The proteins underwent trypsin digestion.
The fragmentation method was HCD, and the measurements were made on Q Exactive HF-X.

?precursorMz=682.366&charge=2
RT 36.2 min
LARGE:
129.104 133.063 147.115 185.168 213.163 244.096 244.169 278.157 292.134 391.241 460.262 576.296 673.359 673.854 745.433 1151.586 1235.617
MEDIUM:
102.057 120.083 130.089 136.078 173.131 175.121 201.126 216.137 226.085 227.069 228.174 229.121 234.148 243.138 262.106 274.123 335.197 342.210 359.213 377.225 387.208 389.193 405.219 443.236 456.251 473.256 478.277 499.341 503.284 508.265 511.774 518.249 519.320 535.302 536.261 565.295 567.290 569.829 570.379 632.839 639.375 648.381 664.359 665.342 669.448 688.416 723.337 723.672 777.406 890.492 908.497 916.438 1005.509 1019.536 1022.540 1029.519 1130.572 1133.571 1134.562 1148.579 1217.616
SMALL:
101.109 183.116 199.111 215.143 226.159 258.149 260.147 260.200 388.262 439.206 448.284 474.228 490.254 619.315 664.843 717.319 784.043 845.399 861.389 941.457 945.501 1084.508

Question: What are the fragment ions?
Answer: 147.115 (y1 +K); 234.148 (y2 +S); 335.197 (y3 +T); 448.284 (y4 +L); 519.320 (y5 +A); 777.406 (y7 +EE); 890.492 (y8 +L); 1019.536 (y9 +E); 1148.579 (y10 +E); 1235.617 (y11 +S); 216.137 (b2 +KS); 474.228 (b4 +EE); 845.399 (b7 +LEE); 916.438 (b8 +A); 1029.519 (b9 +L); 1130.572 (b10 +T); 1217.616 (b11 +S); 129.104 (y1-18); 130.089 (y1-17); 199.111 (b2-17); 101.109 (a1); 673.359 (precursor-18(2+)); 102.057 (imm. E)

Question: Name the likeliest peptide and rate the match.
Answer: KSEELEEALTSK, good, 90%

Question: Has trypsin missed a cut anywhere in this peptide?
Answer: The number of missed sites is 1: after K1.

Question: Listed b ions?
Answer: b2, b4, b7, b8, b9, b10 and b11.

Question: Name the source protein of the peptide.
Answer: YitT family protein (CKN69_10580, A0A2R8A155, Carnobacterium divergens), residues 219 to 230.